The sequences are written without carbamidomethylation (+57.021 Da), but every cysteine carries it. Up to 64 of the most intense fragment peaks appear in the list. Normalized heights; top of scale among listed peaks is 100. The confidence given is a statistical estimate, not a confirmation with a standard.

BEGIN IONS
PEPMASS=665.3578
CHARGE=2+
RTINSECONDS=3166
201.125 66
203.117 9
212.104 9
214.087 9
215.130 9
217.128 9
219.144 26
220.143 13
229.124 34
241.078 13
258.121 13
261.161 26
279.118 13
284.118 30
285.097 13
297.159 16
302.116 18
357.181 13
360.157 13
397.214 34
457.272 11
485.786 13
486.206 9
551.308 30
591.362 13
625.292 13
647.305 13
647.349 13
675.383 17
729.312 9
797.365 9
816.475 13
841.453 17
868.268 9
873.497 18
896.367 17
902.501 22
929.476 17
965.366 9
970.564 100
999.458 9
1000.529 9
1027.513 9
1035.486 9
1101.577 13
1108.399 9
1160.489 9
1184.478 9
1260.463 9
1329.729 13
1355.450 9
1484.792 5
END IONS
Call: EVMPGEIVQISK
Match confidence: 0.90
Other candidates: none in contention
PTMs: none; Precursor mass error: +0.0 ppm; Explained intensity: 32%; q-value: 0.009; Precursor neutral mass: 1328.701 Da; Residues the ladder does not order: E1-V2, E6-K12
Peaks accounted for: 816.475 y7 | 873.497 y8 | 970.564 y9 | 485.786 y9(2+) | 1101.577 y10 | 551.308 y10(2+) | 360.157 b3 | 457.272 y4-H2O | 201.125 a2

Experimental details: In terms of species, the sample is from Oncorhynchus mykiss. Sample conditions: material: posterior intestinal mucosa; treatment: Yersinia ruckeri biotype 2 (A7959-11) bath exposure; time: 3 days post exposure; extract: FASP tryptic digest. Enzyme: trypsin. The instrument used was TripleTOF 5600.